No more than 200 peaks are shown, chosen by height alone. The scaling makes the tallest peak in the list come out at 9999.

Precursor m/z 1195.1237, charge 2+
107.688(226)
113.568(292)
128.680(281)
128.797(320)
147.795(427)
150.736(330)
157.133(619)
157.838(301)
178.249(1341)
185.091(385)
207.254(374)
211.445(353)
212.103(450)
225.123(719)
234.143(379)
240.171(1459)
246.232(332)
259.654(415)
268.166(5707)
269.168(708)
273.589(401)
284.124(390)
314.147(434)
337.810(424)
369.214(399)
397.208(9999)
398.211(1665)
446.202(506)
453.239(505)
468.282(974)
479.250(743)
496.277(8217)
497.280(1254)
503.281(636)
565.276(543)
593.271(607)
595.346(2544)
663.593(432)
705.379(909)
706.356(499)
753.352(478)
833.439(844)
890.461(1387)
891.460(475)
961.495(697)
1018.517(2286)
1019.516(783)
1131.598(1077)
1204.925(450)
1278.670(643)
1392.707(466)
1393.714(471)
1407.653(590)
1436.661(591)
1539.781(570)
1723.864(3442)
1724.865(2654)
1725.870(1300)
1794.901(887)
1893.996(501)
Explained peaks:
- y5, 503.281
- y7 +TT, 705.379
- y9 +GA, 833.439
- y10 +G, 890.461
- y11 +A, 961.495
- y12 +G, 1018.517
- y13 +L, 1131.598
- y14 +F, 1278.670
- y15 +N, 1392.707
- y16 +F, 1539.781
- y18 +PS, 1723.864
- y19 +A, 1794.901
- b2 +[+26.0157]-IQ, 268.166
- b3 +E, 397.208
- b4 +V, 496.277
- b5 +V, 595.346
- b4-NH3, 479.250
- a2, 240.171
- a3, 369.214
- a4, 468.282
- int PS, 185.091
- int PSFN, 446.202
- int PSFNF, 593.271
- int PSFNFL, 706.356
- b2+i, 269.168
- b3+i, 398.211
- b4+i, 497.280
- y10+i, 891.460
- y12+i, 1019.516
- y15+i, 1393.714
- y18+i, 1724.865
- y18+2i, 1725.870
Assignment: [+26.0157]-IQEVVAPSFNFLGAGGATTADVAK, high
Monoisotopic mass: 2388.2325 Da; Precursor mass error: +0.1 ppm; Matched intensity: 81%; Bond coverage: 15 of 23; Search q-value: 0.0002; Observed mass: 2388.233 Da

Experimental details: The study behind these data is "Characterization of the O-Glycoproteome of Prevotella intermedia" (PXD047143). The sample was sourced from Prevotella intermedia ATCC 25611 = DSM 20706. Recorded for this sample: strain: ATCC 25611. The protein sample was treated with trypsin for digestion. MS instrument: Orbitrap Fusion Lumos.